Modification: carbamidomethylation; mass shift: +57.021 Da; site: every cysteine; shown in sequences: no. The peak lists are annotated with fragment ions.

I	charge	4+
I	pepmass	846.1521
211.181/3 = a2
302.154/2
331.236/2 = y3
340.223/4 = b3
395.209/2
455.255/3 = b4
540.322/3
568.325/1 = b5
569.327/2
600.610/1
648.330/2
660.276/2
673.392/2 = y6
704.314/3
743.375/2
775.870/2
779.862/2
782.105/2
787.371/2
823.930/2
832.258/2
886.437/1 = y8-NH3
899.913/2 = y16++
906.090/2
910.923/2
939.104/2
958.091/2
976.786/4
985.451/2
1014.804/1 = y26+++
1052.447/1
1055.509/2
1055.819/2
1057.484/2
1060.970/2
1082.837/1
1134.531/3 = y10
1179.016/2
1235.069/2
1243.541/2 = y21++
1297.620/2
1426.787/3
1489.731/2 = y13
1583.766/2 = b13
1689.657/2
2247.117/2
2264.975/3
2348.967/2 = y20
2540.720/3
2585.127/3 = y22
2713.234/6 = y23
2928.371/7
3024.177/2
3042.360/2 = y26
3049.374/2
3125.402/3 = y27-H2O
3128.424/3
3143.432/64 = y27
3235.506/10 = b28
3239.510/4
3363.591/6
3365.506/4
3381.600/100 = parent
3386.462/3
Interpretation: [+26.0157]-LVTDLTKVHTECCHGDLLECADDRADLAK (85%); or something unlisted (15%)
Modifications: an acetaldehyde adduct on the N-terminus; Error: -0.2 ppm; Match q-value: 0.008; Protein match: Albumin (ALB, P02768); Position in protein: 258-286; Organism: Homo sapiens; Observed mass: 3380.579 Da; Residues the ladder does not order: L1-V2, T10-C13, H14-D16, L17-E19, C20-D23, R24-D26, L27-A28

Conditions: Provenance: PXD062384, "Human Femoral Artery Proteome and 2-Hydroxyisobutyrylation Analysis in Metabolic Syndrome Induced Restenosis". organism=Homo sapiens. Peptides were produced with trypsin as the protease. MS used: timsTOF Pro. These are deconvoluted peaks, so an ion of higher charge, the precursor included, can appear at its 1+ m/z.